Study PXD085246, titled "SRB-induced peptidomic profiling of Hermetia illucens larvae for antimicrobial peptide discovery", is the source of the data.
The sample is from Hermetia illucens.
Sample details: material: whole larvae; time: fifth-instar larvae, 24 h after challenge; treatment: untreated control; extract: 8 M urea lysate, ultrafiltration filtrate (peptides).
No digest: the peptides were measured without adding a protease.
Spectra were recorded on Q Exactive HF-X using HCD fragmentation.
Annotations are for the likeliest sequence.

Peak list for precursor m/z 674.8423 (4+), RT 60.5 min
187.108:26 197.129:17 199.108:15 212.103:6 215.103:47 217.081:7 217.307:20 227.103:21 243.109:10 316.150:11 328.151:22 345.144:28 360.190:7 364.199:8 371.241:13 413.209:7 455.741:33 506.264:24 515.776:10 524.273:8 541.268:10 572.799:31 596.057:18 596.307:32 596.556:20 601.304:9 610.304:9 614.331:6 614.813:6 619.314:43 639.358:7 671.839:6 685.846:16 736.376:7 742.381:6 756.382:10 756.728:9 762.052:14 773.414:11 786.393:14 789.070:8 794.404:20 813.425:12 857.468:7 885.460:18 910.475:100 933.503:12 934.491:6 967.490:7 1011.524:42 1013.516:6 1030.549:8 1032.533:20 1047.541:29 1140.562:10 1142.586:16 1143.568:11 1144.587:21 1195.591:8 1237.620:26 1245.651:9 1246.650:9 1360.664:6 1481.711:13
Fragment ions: y8 at 910.475, b2 at 215.103, y11²⁺ at 619.314, y9 at 1011.524, y8²⁺ at 455.741, y5-NH3 at 596.307, y11 at 1237.620, a2 at 187.108, y9²⁺ at 506.264, PET internal at 328.151, PE internal at 227.103, y21³⁺ at 794.404, y21⁴⁺ at 596.057, y20²⁺ at 1142.586, TP internal at 199.108, y20³⁺ at 762.052, y7 at 813.425, b3 at 316.150, y2 at 243.109, y10 at 1140.562, y11-H2O²⁺ at 610.304, b4 at 413.209, DT internal at 217.081, PN internal at 212.103, y6 at 742.381
Putative IDs:
1) VDTPPNFRSIFANPETPAERITSH	strong
Molecular formula: C119H182N34O38
Precursor mass error: +1.7 ppm
Bonds covered: 10 of 23
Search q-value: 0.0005
Protein match: Myofilin (HERILL_LOCUS15006, A0A7R8V4S6)
Order not shown by the fragments: V1-D2, P5-N13, E19-T22, S23-H24
Looks chimeric with: RTIPNGM[+15.9949]VFYQSAPVYY (3+), giving y2 at 345.144, b3 at 371.241, y4 at 541.268, b6 at 639.358, b7 at 786.393, b8 at 885.460, b9 at 1032.533, b10 at 1195.591